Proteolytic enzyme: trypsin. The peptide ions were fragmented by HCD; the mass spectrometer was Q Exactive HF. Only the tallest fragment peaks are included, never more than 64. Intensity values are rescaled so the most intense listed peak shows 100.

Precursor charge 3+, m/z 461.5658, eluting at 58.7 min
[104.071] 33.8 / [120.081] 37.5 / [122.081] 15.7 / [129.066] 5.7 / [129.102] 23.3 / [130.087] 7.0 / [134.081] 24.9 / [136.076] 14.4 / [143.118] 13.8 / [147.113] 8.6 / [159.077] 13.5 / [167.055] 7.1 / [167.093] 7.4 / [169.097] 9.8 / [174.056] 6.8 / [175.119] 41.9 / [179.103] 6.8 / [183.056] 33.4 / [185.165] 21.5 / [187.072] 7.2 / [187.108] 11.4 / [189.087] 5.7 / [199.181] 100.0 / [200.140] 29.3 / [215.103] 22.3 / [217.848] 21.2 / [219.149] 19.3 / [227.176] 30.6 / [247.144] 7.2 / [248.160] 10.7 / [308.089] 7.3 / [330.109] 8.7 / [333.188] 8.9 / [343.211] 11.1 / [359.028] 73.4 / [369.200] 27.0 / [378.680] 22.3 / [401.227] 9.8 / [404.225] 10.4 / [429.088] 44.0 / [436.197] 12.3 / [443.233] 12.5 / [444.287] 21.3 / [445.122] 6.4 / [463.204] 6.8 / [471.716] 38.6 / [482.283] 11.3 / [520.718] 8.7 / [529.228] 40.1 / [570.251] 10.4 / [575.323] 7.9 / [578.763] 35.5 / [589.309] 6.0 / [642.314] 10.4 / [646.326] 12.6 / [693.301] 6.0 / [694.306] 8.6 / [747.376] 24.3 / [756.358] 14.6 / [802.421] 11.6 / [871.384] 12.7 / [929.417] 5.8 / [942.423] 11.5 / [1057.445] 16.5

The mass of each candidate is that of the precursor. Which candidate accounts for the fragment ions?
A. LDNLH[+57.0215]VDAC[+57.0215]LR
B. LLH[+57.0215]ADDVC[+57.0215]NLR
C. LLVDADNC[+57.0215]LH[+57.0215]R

C

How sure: highly likely
Matched peaks: 175.119 (y1), 199.181 (a2), 227.176 (b2), 369.200 (y2), 378.680 (y5^2), 436.197 (y6^2), 463.204 (y7-NH3^2), 471.716 (y7^2), 482.283 (y3), 520.718 (y8-NH3^2), 529.228 (y8^2), 570.251 (y9-NH3^2), 578.763 (y9^2), 642.314 (y4), 756.358 (y5), 871.384 (y6), 942.423 (y7), 1057.445 (y8)